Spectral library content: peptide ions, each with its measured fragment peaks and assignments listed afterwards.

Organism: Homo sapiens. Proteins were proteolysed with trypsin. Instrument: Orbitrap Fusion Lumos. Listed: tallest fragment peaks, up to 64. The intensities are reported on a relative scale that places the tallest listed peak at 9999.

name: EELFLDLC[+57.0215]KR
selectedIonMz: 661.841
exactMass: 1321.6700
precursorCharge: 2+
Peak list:
120.080 4997 "imm(F)", 129.102 887, 130.065 774, 136.075 9999, 159.091 7314, 159.365 756, 161.614 801, 166.950 765, 169.133 1499, 175.119 4143 "y1",
197.128 2143, 201.124 1057, 207.112 4570, 213.087 3552, 225.159 906, 231.097 2788 "a2", 233.128 4162, 233.163 2719, 235.106 1349, 241.082 1686 "b2-H2O",
245.131 1023, 259.092 6420 "b2", 261.124 2203, 303.214 1130 "y2", 312.156 1355, 327.245 997, 354.165 1977 "b3-H2O", 362.169 1165, 372.175 1708 "b3", 376.194 4882,
383.192 1739, 387.199 2259, 402.725 1495 "y6++", 454.227 1577, 473.233 1022, 475.262 8515, 486.273 1208, 501.239 1126 "b4-H2O", 529.272 1528, 532.802 1567 "y8++",
563.253 1230, 567.312 1553, 574.331 6806, 576.329 2844 "y4", 595.301 1634, 602.383 974, 634.049 1094, 646.417 1115, 652.836 2101 "precursor-H2O++", 691.354 7714 "y5",
694.360 2470, 729.874 1382, 760.408 5024, 804.438 9325 "y6", 826.414 1157, 884.431 1192, 888.453 1297, 951.508 7363 "y7", 1054.535 1877, 1057.523 4238,
1064.590 3088 "y8", 1106.645 2121, 1224.634 1528, 1267.639 1155
Conf.: near certain